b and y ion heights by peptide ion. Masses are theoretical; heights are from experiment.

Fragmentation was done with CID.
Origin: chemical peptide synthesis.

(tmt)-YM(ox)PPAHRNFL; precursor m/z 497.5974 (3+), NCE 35
279.170 2 y2
343.690 10 y5++
393.213 8 y3
427.735 3 y7++
471.739 5 b6++
476.262 100 y8++
540.269 21 b2
549.314 10 y4
606.811 14 b8++
680.345 15 b9++
686.373 16 y5
757.410 8 y6
805.412 4 b5
854.463 6 y7
951.516 2 y8

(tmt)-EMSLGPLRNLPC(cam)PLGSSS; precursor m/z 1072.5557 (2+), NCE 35
337.135 2 y4
359.213 19 b1
450.219 1 y5
490.253 21 b2
547.272 45 y6
577.285 32 b3
594.296 3 y11++
614.339 6 b9++
670.882 15 b10++
690.369 30 b4
699.364 4 y13++
707.303 5 y7
719.408 7 b11++
747.391 31 b5
784.417 2 y15++
799.423 52 b12++
804.356 39 y8
827.933 2 y16++
844.444 6 b6
847.950 22 b13++
893.453 1 y17++
904.492 100 b14++
917.440 12 y9
933.002 39 b15++
957.528 14 b7
976.518 59 b16++
1020.034 55 b17++
1031.483 4 y10
1113.629 17 b8
1187.584 13 y11
1227.672 23 b9
1300.668 2 y12
1340.756 81 b10
1397.721 30 y13
1437.809 9 b11
1454.742 58 y14
1567.826 15 y15
1597.839 23 b12
1654.858 18 y16
1785.899 16 y17

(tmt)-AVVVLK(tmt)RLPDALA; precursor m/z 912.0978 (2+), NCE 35
301.207 4 b1
400.276 7 b2
486.256 1 y5
499.344 8 b3
534.881 3 b6++
598.413 7 b4
599.340 2 y6
612.931 8 b7++
613.395 6 y9++
662.929 1 y10++
669.474 8 b8++
711.497 4 b5
712.464 2 y11++
718.000 7 b9++
755.441 6 y7
761.998 2 y12++
775.513 100 b10++
811.032 23 b11++
867.574 22 b12++
1068.755 4 b6
1112.699 5 y8
1224.856 2 b7
1225.783 7 y9
1324.851 7 y10
1337.940 3 b8
1423.920 5 y11
1522.988 3 y12

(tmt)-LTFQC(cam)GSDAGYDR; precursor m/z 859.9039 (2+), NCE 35
343.254 10 b1
444.302 7 b2
510.231 3 y4
564.722 3 y10++
581.268 92 y5
591.370 7 b3
696.295 3 y6
719.429 14 b4
783.327 2 y7
840.348 7 y8
879.460 6 b5
936.481 4 b6
1000.379 10 y9
1023.513 5 b7
1128.438 7 y10
1138.540 100 b8
1209.577 10 b9
1266.599 6 b10
1275.506 12 y11
1376.554 22 y12
1429.662 4 b11
1544.689 28 b12

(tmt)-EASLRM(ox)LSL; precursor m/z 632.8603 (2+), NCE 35
219.134 7 y2
332.218 4 y3
359.213 42 b1
393.737 60 b5++
430.250 22 b2
453.758 2 y8++
467.255 24 b6++
479.253 7 y4
517.282 31 b3
523.797 33 b7++
567.313 100 b8++
748.439 7 y6
786.467 18 b5
835.471 16 y7
906.508 36 y8
1046.587 13 b7

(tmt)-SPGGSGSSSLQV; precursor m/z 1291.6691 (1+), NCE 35
471.276 2 b3
528.298 3 b4
615.330 7 b5
672.351 5 b6
759.383 10 b7
821.400 2 y9
846.415 12 b8
878.421 1 y10
933.448 27 b9
975.474 100 y11
1046.532 40 b10
1174.590 71 b11

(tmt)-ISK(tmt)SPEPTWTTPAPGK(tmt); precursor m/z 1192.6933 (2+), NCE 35
376.276 12 y1
430.286 1 b2
433.297 2 y2
530.350 100 y3
601.387 7 y4
649.890 1 b8++
698.440 80 y5
742.929 2 b9++
755.909 4 y12++
787.544 21 b3
793.453 5 b10++
799.488 22 y6
843.977 10 b11++
874.576 32 b4
892.503 2 b12++
900.535 20 y7
928.022 10 b13++
971.629 2 b5
978.054 6 y14++
1005.059 3 b15++
1021.570 31 y15++
1086.615 14 y8
1100.672 65 b6
1284.715 52 y10
1298.772 11 b8
1413.758 2 y11
1484.851 19 b9
1510.810 37 y12
1585.899 25 b10
1597.842 19 y13
1686.947 46 b11
1855.037 46 b13
1955.100 1 y14

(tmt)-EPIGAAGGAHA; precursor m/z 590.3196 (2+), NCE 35
227.114 16 y2
298.151 2 y3
355.172 2 y4
359.213 19 b1
412.194 6 y5
483.231 5 y6
545.796 100 b10++
554.268 34 y7
569.350 15 b3
611.290 4 y8
626.371 5 b4
697.408 11 b5
768.445 12 b6
821.426 22 y10
825.467 5 b7
882.488 12 b8
953.525 85 b9

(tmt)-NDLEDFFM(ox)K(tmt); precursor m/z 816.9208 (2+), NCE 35
344.213 16 b1
376.276 36 y1
459.240 100 b2
523.311 10 y2
531.262 2 y6++
572.324 26 b3
587.804 7 y7++
645.318 4 y8++
670.380 8 y3
701.367 43 b4
932.475 14 y5
963.462 14 b6
1061.517 11 y6
1110.531 32 b7
1174.602 38 y7
1257.566 10 b8
1289.629 9 y8

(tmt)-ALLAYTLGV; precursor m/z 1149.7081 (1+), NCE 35
414.291 10 b2
527.375 23 b3
598.413 43 b4
761.476 52 b5
849.508 1 y8
862.524 70 b6
975.608 59 b7
1032.629 100 b8

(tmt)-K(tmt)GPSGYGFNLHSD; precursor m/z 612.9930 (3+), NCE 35
294.218 1 b1++
322.728 1 b2++
358.136 7 y3
414.771 2 b4++
443.282 2 b5++
471.220 1 y4
524.813 18 b6++
553.324 8 b7++
585.263 1 y5
587.428 3 b1
597.265 3 y11++
626.858 7 b8++
683.880 63 b9++
732.331 4 y6
740.422 90 b10++
741.502 100 b3
808.951 6 b11++

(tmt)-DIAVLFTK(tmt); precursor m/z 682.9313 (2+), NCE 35
345.197 57 b1
376.276 27 y1
458.281 39 b2
477.323 40 y2
529.318 74 b3
624.392 80 y3
628.387 97 b4
737.476 100 y4
741.471 68 b5
836.544 51 y5
888.539 29 b6
907.581 63 y6
989.587 11 b7
1020.665 34 y7

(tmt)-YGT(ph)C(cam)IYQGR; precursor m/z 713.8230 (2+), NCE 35
232.140 3 y2
360.199 7 y3
393.234 9 b1
450.255 5 b2
489.199 2 y7++
523.262 33 y4
631.269 5 b3
636.346 9 y5
791.300 2 b4
796.377 100 y6
904.384 19 b5
1034.412 2 y8
1067.447 9 b6
1195.506 6 b7
1252.527 4 b8